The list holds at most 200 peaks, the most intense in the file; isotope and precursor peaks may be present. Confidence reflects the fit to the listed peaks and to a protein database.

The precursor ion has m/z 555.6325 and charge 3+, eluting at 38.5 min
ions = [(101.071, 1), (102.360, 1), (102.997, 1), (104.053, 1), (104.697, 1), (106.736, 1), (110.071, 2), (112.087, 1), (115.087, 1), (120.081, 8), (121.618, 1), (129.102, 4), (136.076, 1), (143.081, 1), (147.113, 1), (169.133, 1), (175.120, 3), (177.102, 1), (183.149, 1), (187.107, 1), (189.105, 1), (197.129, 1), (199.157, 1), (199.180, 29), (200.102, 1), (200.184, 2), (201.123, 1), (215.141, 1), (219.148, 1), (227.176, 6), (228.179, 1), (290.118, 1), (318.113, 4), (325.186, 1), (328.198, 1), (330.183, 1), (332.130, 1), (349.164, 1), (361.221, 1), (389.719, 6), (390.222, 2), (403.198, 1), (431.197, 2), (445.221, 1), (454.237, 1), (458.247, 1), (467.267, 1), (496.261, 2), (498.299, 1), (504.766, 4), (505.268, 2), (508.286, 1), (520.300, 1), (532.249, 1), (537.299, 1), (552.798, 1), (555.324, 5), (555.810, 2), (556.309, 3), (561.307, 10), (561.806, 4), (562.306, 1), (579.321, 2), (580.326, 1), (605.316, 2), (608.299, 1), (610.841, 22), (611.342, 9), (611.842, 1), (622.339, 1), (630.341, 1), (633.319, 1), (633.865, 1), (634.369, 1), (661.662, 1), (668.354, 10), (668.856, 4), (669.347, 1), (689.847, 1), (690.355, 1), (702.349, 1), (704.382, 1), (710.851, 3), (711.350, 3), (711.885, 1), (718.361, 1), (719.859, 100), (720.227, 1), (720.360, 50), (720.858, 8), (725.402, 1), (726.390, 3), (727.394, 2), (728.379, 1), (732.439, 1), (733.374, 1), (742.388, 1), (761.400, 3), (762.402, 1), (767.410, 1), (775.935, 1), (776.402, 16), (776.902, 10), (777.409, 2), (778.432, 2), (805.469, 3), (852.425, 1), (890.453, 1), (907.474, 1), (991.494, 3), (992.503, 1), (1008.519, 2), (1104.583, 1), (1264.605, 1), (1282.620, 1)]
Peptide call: LICDVLTEGVFGSRR
Conf.: 99%
Chemical formula: C72H121N21O22S
Explained intensity: 83%
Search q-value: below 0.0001
From protein: Pyruvate kinase (Amuc_0431, B2UNF7)
Location: 146-160
Fragment assignments: 175.120 (y_1), 622.339 (y_5), 778.432 (y_7), 389.719 (y_7^2), 907.474 (y_8), 454.237 (y_8^2), 1008.519 (y_9), 504.766 (y_9^2), 561.307 (y_10^2), 610.841 (y_11^2), 668.354 (y_12^2), 719.859 (y_13^2), 776.402 (y_14^2), 227.176 (b_2), 330.183 (b_3), 458.247 (y_4-NH3), 605.316 (y_5-NH3), 704.382 (y_6-NH3), 761.400 (y_7-NH3), 890.453 (y_8-NH3), 991.494 (y_9-NH3), 1104.583 (y_10-NH3), 552.798 (y_10-NH3^2), 710.851 (y_13-H2O^2), 711.350 (y_13-NH3^2), 199.180 (a_2), 197.129 (int LT-H2O), 215.141 (int LT), 318.113 (int CDV), 332.130 (int ICD), 431.197 (int ICDV), 112.087 (immonium R-NH3), 120.081 (immonium F), 200.184 (a_2 isotope), 228.179 (b_2 isotope), 390.222 (y_7^2 isotope), 505.268 (y_9^2 isotope), 561.806 (y_10^2 isotope), 562.306 (y_10^2 2nd isotope), 611.342 (y_11^2 isotope), 611.842 (y_11^2 2nd isotope), 668.856 (y_12^2 isotope), 720.360 (y_13^2 isotope), 720.858 (y_13^2 2nd isotope), 762.402 (y_7-NH3 isotope), 776.902 (y_14^2 isotope), 777.409 (y_14^2 2nd isotope), 992.503 (y_9-NH3 isotope)

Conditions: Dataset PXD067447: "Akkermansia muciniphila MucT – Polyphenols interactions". Biological source: Akkermansia muciniphila ATCC BAA-835. Proteins were subjected to digestion with trypsin. Tandem mass spectra were obtained on Orbitrap Exploris 480 by means of HCD fragmentation.